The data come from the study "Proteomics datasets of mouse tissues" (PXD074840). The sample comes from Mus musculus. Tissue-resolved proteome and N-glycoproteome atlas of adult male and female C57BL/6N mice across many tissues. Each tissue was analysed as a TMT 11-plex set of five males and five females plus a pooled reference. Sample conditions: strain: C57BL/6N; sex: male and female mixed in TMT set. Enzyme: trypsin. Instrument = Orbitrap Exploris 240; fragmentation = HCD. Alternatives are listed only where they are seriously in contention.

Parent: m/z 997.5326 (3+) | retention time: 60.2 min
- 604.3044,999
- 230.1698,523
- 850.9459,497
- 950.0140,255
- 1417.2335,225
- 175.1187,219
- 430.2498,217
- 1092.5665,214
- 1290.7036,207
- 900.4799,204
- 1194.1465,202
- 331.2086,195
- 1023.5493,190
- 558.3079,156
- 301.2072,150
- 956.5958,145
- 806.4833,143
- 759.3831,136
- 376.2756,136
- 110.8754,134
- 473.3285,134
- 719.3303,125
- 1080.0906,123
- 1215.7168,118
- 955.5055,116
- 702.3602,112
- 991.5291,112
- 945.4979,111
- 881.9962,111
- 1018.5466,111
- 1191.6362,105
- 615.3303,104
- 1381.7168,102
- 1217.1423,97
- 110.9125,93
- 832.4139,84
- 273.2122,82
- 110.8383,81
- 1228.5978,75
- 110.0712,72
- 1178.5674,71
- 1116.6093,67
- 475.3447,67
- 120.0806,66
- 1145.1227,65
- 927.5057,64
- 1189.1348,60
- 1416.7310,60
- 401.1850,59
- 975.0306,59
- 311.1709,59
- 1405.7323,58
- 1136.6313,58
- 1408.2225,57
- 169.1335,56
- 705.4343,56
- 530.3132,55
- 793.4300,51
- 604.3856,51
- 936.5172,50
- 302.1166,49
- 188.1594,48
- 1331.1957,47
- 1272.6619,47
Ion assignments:
604.3044 → y6
230.1698 → intact tag
850.9459 → b13^2
950.0140 → b15^2
175.1187 → y1
430.2498 → b2
1092.5665 → y10
1290.7036 → y12
900.4799 → b14^2
1194.1465 → b19^2
331.2086 → y3
1023.5493 → b16^2
558.3079 → b3
301.2072 → b1
759.3831 → b6
719.3303 → y7
1080.0906 → b17^2
955.5055 → b8
702.3602 → b5
991.5291 → precursor-18^3
945.4979 → y9
881.9962 → y14^2
1018.5466 → y17^2
1191.6362 → y11
615.3303 → b4
1217.1423 → y22^2
832.4139 → y8
273.2122 → a1
1228.5978 → b11
1116.6093 → y19^2
120.0806 → immonium F
1145.1227 → y20^2
927.5057 → a8
975.0306 → y16^2
1405.7323 → y13
1136.6313 → b18^2
530.3132 → a3
793.4300 → b12^2
1272.6619 → y23-17^2
Best candidate: [TMT6plex]-AEQGSGPVSGEK[TMT6plex]DVVFLIDGSEGVR 99%
Matched intensity: 75%
Bonds covered: 19 of 24
Protein: Collagen alpha-3(VI) chain (Col6a3, E9PWQ3)
Position in protein: 1014-1038
Organism: Mus musculus
Precursor neutral mass: 2989.576 Da
Residues whose order the peaks leave open: P7-V8, G10-E11, G20-E22, G23-V24